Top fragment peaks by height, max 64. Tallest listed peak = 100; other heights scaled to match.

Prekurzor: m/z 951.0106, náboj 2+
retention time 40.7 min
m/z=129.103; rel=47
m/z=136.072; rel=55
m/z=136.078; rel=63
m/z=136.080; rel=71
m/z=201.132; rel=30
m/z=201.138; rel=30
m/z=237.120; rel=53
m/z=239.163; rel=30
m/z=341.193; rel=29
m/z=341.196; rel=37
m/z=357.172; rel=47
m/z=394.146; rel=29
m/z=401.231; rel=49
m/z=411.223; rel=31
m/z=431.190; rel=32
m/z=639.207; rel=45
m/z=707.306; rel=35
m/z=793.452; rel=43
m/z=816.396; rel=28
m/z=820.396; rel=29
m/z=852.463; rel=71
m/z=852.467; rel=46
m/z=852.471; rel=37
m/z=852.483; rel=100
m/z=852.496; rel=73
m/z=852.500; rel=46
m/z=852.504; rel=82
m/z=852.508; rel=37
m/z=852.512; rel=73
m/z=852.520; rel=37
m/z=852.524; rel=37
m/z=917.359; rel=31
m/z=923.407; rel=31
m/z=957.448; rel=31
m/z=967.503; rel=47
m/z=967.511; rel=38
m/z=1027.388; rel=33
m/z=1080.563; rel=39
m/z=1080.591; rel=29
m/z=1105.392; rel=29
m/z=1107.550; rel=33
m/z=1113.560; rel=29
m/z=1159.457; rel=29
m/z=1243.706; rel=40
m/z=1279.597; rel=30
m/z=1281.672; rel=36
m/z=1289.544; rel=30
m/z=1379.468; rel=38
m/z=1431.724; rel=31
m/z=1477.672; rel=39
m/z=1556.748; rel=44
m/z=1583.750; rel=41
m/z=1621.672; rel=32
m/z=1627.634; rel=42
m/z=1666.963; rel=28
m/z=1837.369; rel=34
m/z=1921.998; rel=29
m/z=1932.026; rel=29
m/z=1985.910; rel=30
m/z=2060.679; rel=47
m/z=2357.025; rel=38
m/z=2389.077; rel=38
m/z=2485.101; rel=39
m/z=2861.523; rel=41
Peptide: DLQLSTYLDPALELGPR - 0.90
Error: +6.5 ppm; Explained intensity: 11%; Backbone bonds with an ion: 5 of 16; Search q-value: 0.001; Protein: V-type proton ATPase subunit S1 (ATP6AP1, Q15904); Taxon: Homo sapiens
Identified fragments:
m/z=129.103; rel=47; label=unknown
m/z=136.072; rel=55; label=unknown
m/z=136.078; rel=63; label=immonium Y
m/z=136.080; rel=71; label=unknown
m/z=201.132; rel=30; label=unknown
m/z=201.138; rel=30; label=unknown
m/z=237.120; rel=53; label=unknown
m/z=239.163; rel=30; label=unknown
m/z=341.193; rel=29; label=unknown
m/z=341.196; rel=37; label=unknown
m/z=357.172; rel=47; label=b(3)
m/z=394.146; rel=29; label=unknown
m/z=401.231; rel=49; label=unknown
m/z=411.223; rel=31; label=unknown
m/z=431.190; rel=32; label=unknown
m/z=639.207; rel=45; label=unknown
m/z=707.306; rel=35; label=unknown
m/z=793.452; rel=43; label=unknown
m/z=816.396; rel=28; label=unknown
m/z=820.396; rel=29; label=unknown
m/z=852.463; rel=71; label=unknown
m/z=852.467; rel=46; label=unknown
m/z=852.471; rel=37; label=unknown
m/z=852.483; rel=100; label=unknown
m/z=852.496; rel=73; label=y(8)
m/z=852.500; rel=46; label=unknown
m/z=852.504; rel=82; label=unknown
m/z=852.508; rel=37; label=unknown
m/z=852.512; rel=73; label=unknown
m/z=852.520; rel=37; label=unknown
m/z=852.524; rel=37; label=unknown
m/z=917.359; rel=31; label=unknown
m/z=923.407; rel=31; label=unknown
m/z=957.448; rel=31; label=unknown
m/z=967.503; rel=47; label=unknown
m/z=967.511; rel=38; label=y(9)
m/z=1027.388; rel=33; label=unknown
m/z=1080.563; rel=39; label=unknown
m/z=1080.591; rel=29; label=y(10)
m/z=1105.392; rel=29; label=unknown
m/z=1107.550; rel=33; label=unknown
m/z=1113.560; rel=29; label=unknown
m/z=1159.457; rel=29; label=unknown
m/z=1243.706; rel=40; label=unknown
m/z=1279.597; rel=30; label=unknown
m/z=1281.672; rel=36; label=unknown
m/z=1289.544; rel=30; label=unknown
m/z=1379.468; rel=38; label=unknown
m/z=1431.724; rel=31; label=y(13)
m/z=1477.672; rel=39; label=unknown
m/z=1556.748; rel=44; label=unknown
m/z=1583.750; rel=41; label=unknown
m/z=1621.672; rel=32; label=unknown
m/z=1627.634; rel=42; label=unknown
m/z=1666.963; rel=28; label=unknown
m/z=1837.369; rel=34; label=unknown
m/z=1921.998; rel=29; label=unknown
m/z=1932.026; rel=29; label=unknown
m/z=1985.910; rel=30; label=unknown
m/z=2060.679; rel=47; label=unknown
m/z=2357.025; rel=38; label=unknown
m/z=2389.077; rel=38; label=unknown
m/z=2485.101; rel=39; label=unknown
m/z=2861.523; rel=41; label=unknown

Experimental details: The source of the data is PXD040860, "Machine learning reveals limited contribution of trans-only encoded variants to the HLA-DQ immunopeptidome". In terms of species, the sample is from Homo sapiens. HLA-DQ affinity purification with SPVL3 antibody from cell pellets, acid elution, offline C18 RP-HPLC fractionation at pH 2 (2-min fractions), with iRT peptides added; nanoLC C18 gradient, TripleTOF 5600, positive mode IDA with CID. Sample details: run type: fraction series; strain: IHW09004; material: HLA-homozygous B lymphoblastoid cells; medium: RPMI with 15% fetal bovine serum and sodium pyruvate; extract: HLA-DQ-bound peptides (SPVL3 antibody affinity eluate); fraction: RP-HPLC fraction 26. No protease was used to prepare these peptides. The experiment used TripleTOF 5600 as its mass spectrometer.